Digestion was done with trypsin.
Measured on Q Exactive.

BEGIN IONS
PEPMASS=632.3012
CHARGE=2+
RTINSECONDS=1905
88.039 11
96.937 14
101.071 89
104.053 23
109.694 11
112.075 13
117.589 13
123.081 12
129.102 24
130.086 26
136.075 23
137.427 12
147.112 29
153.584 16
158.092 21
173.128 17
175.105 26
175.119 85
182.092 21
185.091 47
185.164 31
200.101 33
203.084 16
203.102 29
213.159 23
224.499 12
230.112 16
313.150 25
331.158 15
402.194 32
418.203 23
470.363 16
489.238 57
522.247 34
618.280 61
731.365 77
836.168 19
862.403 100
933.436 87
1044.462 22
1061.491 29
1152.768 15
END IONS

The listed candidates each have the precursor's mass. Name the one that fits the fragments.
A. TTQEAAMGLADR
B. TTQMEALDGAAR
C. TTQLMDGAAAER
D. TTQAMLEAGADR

Candidate D, TTQAMLEAGADR.

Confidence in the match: 99%
Peaks accounted for: y1 +R = 175.119, y4 +GAD = 418.203, y5 +A = 489.238, y6 +E = 618.280, y7 +L = 731.365, y8 +M = 862.403, y9 +A = 933.436, y10 +Q = 1061.491, b2 +TT = 203.102, b3 +Q = 331.158, b4 +A = 402.194, y1-NH3 = 158.092, y10-NH3 = 1044.462, y10-H2O^2 = 522.247, b2-H2O = 185.091, b3-H2O = 313.150, a2 = 175.105, QA internal = 200.101, AM internal = 203.084, TQ internal = 230.112, immonium D = 88.039, immonium Q = 101.071, immonium M = 104.053